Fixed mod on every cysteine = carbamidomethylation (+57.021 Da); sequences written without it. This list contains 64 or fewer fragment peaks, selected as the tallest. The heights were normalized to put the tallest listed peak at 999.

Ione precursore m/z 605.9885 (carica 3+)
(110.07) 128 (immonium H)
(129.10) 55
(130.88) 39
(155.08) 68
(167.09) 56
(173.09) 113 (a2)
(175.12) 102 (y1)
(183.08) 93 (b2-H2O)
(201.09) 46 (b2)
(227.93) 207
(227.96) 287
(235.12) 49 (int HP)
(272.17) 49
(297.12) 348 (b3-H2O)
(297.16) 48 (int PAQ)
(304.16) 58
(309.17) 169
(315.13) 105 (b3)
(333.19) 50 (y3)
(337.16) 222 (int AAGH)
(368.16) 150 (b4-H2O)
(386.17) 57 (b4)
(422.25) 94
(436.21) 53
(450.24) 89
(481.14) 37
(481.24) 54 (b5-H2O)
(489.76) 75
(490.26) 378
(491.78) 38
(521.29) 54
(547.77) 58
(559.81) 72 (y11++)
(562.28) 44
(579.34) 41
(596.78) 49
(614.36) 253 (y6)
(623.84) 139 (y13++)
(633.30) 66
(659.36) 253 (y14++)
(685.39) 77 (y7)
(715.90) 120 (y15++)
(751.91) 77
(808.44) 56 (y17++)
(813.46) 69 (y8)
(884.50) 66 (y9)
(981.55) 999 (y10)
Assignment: EANALAAGHPAQAPAISAR (0.99)
Modified residues: none | Formula: C77H126N26O25 | Calculated mass: 1814.9387 Da | Order taken from the database: E1-A2, A7-G8, P14-I16, S17-A18

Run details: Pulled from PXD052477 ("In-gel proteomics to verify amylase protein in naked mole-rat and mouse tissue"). Organisms in this study: Mus musculus and Heterocephalus glaber. The study asks how naked mole-rat hearts handle glycogen under anoxia and whether amylase protein is present in naked mole-rat and mouse organs. Heart, liver and brain homogenates from both species were separated by SDS-PAGE, and bands in the expected amylase size ranges were excised and analysed by proteomics to verify amylase. Experimental condition: extract: in-gel tryptic digest. Enzyme: trypsin. The instrument was Orbitrap Exploris 480, and the fragmentation method was HCD.